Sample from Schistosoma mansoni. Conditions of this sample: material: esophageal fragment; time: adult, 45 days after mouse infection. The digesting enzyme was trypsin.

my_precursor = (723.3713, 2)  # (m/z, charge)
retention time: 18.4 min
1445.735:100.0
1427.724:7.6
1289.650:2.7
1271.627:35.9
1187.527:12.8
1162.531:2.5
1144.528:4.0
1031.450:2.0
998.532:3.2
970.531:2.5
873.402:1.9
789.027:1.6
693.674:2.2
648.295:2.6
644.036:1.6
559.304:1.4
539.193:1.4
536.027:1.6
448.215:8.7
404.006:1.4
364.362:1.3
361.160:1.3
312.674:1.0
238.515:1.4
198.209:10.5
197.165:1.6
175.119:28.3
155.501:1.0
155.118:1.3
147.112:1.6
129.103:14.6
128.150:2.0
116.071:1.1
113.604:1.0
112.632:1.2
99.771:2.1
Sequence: KIAEAERAEASDR - 0.90
Formula: C58H100N20O23; Share of listed intensity explained: 73%; Backbone bonds with an ion: 3 of 12; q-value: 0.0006; Measured neutral mass: 1444.728 Da
Peaks accounted for:
175.119 y1
312.674 b6-H2O++
448.215 y4
648.295 y6
970.531 a9
998.532 b9
1187.527 y11-NH3
1271.627 b12
1445.735 precursor